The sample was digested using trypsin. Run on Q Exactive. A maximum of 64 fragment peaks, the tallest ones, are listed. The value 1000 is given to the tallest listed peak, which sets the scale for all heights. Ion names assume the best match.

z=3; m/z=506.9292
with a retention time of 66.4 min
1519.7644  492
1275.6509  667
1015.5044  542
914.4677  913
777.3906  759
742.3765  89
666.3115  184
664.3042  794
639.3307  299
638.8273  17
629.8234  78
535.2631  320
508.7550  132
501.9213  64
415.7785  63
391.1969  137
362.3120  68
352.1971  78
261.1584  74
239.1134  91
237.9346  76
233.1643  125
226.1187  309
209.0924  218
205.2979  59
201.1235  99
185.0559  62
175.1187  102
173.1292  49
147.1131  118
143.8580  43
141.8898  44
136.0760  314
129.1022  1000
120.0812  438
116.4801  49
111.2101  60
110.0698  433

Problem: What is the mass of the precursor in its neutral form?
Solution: A neutral mass of 1517.766 Da follows from (m/z − 1.00728) × 3.

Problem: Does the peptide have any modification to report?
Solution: Yes. Modification(s): carbamidomethylation on C11.

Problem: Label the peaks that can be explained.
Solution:
  175.1187 y1 +R
  535.2631 y4 +SLC[Carbamidomethyl]
  664.3042 y5 +E
  777.3906 y6 +L
  914.4677 y7 +H
  1015.5044 y8 +T
  1275.6509 y10 +FI
  391.1969 b3 +DKF
  742.3765 b6 +ITH
  629.8234 y10-NH3(2+)
  226.1187 b2-H2O
  173.1292 internal SL-CO
  201.1235 internal SL
  233.1643 internal FI-CO
  239.1134 internal TH
  261.1584 internal FI
  352.1971 internal ITH
  110.0698 imm. H
  120.0812 imm. F

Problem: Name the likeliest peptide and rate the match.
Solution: DKFITHLESLC[Carbamidomethyl]R
Estimated confidence: confident
Alternative assignments: -

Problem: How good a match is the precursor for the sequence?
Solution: Theory gives m/z 506.9293; the error is then -0.2 ppm.

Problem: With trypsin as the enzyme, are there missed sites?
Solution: Number missed: 1, directly after K2.

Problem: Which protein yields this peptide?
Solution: Dynein axonemal heavy chain 7 (Dhc36C, A0A6H2EJG3), residues 543 to 554.